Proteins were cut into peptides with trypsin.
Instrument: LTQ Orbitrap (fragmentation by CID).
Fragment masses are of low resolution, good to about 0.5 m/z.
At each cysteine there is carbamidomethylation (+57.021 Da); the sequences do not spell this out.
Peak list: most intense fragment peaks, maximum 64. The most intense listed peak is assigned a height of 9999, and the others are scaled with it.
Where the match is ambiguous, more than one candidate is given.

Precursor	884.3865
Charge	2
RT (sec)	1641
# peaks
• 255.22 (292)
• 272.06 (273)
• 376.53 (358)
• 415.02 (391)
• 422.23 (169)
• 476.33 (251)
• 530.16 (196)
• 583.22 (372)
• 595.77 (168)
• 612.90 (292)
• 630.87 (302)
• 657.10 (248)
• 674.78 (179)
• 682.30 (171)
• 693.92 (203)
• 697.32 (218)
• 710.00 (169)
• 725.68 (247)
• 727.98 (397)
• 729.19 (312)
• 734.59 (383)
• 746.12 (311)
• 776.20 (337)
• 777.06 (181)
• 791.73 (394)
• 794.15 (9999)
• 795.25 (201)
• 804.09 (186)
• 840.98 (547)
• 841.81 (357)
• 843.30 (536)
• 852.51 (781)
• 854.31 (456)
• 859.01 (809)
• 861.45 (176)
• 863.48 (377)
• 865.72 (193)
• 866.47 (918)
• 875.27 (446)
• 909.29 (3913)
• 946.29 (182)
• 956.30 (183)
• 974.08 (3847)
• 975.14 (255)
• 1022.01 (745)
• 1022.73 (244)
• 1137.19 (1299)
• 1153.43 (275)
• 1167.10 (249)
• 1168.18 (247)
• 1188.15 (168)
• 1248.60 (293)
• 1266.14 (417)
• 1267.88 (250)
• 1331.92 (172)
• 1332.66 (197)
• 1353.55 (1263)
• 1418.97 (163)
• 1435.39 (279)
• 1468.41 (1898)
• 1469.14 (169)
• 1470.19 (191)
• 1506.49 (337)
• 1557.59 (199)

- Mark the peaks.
  y5 at 583.22, y6 at 697.32, y7 at 794.15, y8 at 909.29, y10 at 1137.19, y12 at 1353.55, y13 at 1468.41, y13^2+ at 734.59, b3 at 415.02, b6 at 746.12, b7 at 859.01, b8 at 974.08, b13 at 1506.49, y7-H2O at 776.20, b5-H2O at 612.90, b6-H2O at 727.98, a2 at 272.06, prec-H2O^2+ at 875.27, y7 iso1 at 795.25, b8 iso1 at 975.14

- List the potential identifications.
  WIDSEDLDPNM[Oxidation]SSSR (0.99)

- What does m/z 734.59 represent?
  It is y13^2+ at m/z 734.59: the last 13 residues (DSEDLDPNMSSSR), charge 2+.

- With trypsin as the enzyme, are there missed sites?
  Zero missed sites.